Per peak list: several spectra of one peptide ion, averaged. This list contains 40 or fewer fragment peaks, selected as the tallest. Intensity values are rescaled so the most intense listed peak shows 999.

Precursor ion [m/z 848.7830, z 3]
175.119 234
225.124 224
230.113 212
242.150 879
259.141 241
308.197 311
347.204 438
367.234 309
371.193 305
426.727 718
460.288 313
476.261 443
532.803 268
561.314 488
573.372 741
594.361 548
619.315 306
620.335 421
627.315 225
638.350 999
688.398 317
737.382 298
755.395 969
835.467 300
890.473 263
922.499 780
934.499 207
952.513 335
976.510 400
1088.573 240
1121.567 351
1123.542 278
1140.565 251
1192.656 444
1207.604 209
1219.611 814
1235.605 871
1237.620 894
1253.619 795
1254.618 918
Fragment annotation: {"y1 +R": 175.12, "y3 +AT": 347.20, "y4 +I": 460.29, "y5 +L": 573.37, "y6 +D": 688.40, "y7 +F": 835.47, "y8 +S": 922.50, "y10 +PW(+47.98)": 1253.62, "y10^2+": 627.32, "b2 +LQ": 242.15, "b3 +E": 371.19, "b7": 755.40, "b12": 1192.66, "y2-NH3": 259.14, "y10-H2O": 1235.61, "b2-NH3": 225.12, "b7-H2O": 737.38, "int. PLP": 308.20, "int. PVLG": 367.23, "y10 iso1": 1254.62}
Best hit: LQESSPLPVLGAVPW(+47.98)SFDLIATR
Probability: 99%
Close rivals: none in contention
Organism: Escherichia coli; Residues the ladder does not order: L1-Q2, S4-L7, P8-A12, P14-W15, A21-T22

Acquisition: The sample under study is from Escherichia coli. The method of fragmentation was HCD.